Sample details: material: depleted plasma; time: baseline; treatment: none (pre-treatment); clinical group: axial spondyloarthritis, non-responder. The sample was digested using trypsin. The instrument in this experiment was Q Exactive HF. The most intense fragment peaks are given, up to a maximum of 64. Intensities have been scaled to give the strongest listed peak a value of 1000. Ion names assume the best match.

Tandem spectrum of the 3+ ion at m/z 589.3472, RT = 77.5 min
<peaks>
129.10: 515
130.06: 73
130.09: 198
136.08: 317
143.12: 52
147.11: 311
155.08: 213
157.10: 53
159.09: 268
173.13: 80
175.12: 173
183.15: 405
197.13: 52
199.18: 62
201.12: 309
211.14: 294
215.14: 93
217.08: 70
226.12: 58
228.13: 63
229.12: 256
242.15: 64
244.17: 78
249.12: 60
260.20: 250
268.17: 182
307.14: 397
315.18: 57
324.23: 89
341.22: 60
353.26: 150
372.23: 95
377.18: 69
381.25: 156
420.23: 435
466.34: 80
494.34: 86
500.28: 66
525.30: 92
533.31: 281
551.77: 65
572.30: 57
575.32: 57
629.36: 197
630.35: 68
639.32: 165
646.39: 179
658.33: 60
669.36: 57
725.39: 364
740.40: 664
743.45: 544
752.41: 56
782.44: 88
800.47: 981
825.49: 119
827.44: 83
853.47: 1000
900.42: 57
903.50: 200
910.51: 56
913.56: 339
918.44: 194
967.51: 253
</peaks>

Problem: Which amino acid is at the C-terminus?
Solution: Lysine (K).

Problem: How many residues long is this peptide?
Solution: 17 amino acid residues.

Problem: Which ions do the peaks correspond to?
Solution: 147.11 (y1 +K), 307.14 (y2 +C[+57.0215]), 420.23 (y3 +I), 533.31 (y4 +I), 646.39 (y5 +L), 743.45 (y6 +P), 372.23 (y6(2+)), 800.47 (y7 +G), 913.56 (y8 +I), 525.30 (b5), 740.40 (b8 +ASG), 853.47 (b9 +L), 129.10 (y1-18), 130.09 (y1-17), 315.18 (y5-17(2+)), 155.08 (int GP), 183.15 (int PL-28), 201.12 (int DI-28), 211.14 (int PL), 229.12 (int DI), 268.17 (int IGP), 324.23 (int PLI), 341.22 (int GLIG), 381.25 (int LIGP)

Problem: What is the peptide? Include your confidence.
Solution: {"APKDIASGLIGPLIIC[+57.0215]K": "99%"}

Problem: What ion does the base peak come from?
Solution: m/z 853.47 is assigned as b9, that is, the first 9 residues (APKDIASGL), charge 1+.

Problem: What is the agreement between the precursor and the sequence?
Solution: m/z calculated: 589.3463. Resulting error: +1.5 ppm.

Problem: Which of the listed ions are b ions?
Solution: b5, b8 and b9.

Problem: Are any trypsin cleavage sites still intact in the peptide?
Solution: After K3; 1 in total.